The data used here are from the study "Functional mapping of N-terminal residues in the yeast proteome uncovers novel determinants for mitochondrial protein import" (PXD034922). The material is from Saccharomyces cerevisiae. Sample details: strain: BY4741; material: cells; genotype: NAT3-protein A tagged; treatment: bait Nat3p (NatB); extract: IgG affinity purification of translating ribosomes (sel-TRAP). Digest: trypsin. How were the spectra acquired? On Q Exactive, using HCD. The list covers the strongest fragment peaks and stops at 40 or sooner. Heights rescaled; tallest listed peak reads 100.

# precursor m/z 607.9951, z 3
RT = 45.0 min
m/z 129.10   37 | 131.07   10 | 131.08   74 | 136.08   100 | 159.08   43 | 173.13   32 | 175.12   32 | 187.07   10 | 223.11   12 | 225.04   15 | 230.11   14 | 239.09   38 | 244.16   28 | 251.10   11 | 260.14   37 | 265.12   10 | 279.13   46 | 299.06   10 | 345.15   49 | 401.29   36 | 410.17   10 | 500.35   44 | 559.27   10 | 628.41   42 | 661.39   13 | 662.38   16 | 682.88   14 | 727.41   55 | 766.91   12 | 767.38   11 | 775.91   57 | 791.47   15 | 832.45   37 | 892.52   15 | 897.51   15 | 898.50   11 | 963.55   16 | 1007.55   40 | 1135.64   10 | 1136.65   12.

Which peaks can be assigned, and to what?
y1 +R 175.12, y3 +LL 401.29, y4 +V 500.35, y5 +Q 628.41, y6 +Y 791.47, y7 +T 892.52, y8 +D 1007.55, y9 +K 1135.64, y11++ +TQ 682.88, y13++ +GE 775.91, y14++ +L 832.45, b2 +SA 159.08, b6 559.27, y13-H2O++ 766.91, a2 131.08, a3 244.16, internal GE 187.07, internal TQ 230.11, internal TY 265.12, Y immonium 136.08

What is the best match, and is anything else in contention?
  SALGETQKDTYQVLLR 0.99

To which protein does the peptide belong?
Nucleolar GTP-binding protein 2 (NOG2, P53742), residues 94 to 109.